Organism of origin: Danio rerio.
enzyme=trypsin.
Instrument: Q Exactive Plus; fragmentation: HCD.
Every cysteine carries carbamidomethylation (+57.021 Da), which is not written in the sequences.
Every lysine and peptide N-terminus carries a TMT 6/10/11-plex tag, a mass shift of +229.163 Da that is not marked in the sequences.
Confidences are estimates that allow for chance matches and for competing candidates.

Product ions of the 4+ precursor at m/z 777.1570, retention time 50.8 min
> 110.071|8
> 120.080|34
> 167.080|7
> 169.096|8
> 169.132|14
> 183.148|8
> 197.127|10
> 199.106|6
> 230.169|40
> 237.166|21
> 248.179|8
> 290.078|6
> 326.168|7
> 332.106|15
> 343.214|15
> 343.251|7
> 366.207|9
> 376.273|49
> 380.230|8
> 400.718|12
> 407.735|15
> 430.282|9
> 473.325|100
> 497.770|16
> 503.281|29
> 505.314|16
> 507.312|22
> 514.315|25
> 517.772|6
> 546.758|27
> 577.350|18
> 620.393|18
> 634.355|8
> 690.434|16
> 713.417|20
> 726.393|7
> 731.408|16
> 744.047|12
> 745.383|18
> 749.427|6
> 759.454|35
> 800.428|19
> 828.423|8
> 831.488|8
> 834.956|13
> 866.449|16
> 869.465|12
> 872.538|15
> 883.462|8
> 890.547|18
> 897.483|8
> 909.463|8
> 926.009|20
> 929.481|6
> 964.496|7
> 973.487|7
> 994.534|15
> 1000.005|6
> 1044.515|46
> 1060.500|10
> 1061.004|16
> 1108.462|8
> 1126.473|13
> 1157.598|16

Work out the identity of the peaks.
376.273 y1, 473.325 y2, 237.166 y2++, 620.393 y3, 749.427 y4, 909.463 y5, 834.956 y10++, 343.251 b1, 503.281 b2, 713.417 b4, 929.481 b6, 1044.515 b7, 1157.598 b8, 869.465 y11-H3PO4++, 926.009 y12-H3PO4++, 332.106 internal TDD, 120.080 imm. F, 230.169 cleaved tag

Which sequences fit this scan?
ICPITDDIIS[Phospho]PTKGFCEFPK [very strong]

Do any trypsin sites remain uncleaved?
Missed cleavages: 1; C-terminal to K13.

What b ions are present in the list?
b1, b2, b4, b6, b7 and b8.

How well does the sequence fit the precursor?
The m/z calculates to 777.1557, so the error is +1.7 ppm.